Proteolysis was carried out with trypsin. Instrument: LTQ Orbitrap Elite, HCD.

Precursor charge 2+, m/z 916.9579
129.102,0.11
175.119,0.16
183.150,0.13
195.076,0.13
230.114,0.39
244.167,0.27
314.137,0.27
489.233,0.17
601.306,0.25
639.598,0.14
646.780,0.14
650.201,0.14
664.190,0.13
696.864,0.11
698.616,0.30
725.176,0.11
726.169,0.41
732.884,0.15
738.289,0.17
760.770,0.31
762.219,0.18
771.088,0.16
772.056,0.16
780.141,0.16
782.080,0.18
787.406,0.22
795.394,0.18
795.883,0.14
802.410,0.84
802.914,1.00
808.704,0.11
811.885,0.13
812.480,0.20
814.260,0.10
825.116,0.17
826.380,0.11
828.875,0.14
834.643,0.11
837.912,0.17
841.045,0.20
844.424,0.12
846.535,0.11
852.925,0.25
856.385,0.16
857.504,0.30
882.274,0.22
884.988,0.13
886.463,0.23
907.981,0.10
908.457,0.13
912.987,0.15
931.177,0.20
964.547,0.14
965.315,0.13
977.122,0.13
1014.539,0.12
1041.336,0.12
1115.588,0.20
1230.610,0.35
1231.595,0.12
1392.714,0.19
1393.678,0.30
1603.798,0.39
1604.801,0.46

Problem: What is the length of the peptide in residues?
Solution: It contains 16 residues.

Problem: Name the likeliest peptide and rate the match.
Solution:
  TQPLYDTQVSVSHTTR (confidence 99%)

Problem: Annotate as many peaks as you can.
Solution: 802.914 is y(14)++ iso1 | 802.410 is y(14)++ | 1604.801 is y(14) iso1 | 1603.798 is y(14) | 230.114 is b(2) | 1230.610 is y(11) | 1393.678 is y(12) | 601.306 is y(5) | 886.463 is y(8) | 787.406 is y(7) | 1115.588 is y(10) | 489.233 is int PLYD | 175.119 is y(1) | 908.457 is p-NH3++ | 1014.539 is y(9)